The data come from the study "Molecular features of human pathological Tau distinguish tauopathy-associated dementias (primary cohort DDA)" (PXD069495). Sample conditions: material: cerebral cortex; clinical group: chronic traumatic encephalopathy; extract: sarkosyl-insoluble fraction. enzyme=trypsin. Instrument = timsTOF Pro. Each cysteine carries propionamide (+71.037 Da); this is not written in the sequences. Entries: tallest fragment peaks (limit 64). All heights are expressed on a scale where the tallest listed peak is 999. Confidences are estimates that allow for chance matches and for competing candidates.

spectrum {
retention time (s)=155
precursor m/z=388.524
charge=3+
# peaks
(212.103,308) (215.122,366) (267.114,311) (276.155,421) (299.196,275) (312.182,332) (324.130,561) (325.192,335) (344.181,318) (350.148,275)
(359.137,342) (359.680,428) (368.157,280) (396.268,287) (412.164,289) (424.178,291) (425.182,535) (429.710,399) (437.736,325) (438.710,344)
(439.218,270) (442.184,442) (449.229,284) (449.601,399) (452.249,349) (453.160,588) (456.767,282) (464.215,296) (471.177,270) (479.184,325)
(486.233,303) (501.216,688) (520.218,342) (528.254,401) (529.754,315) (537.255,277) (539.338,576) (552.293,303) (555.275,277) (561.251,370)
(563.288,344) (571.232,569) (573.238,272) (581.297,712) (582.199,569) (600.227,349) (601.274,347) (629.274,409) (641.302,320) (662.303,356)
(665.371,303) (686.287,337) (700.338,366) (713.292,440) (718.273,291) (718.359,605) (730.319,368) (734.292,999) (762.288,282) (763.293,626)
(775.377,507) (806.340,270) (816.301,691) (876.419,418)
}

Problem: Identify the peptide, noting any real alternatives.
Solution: LCTGHEYAAK
Probability correct: 98%

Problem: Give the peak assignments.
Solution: y6++ = 359.680; y8-H2O++ = 429.710; y8++ = 438.710; y4 = 452.249; y5-H2O = 563.288; y5 = 581.297; y6-H2O = 700.338; y6 = 718.359; y7 = 775.377; y8 = 876.419

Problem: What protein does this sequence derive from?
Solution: Calcium/calmodulin-dependent protein kinase type II subunit beta (CAMK2B, Q13554), residues 34 to 43.

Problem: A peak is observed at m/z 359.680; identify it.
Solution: m/z 359.680 is y6++: the last 6 residues (HEYAAK), charge 2+.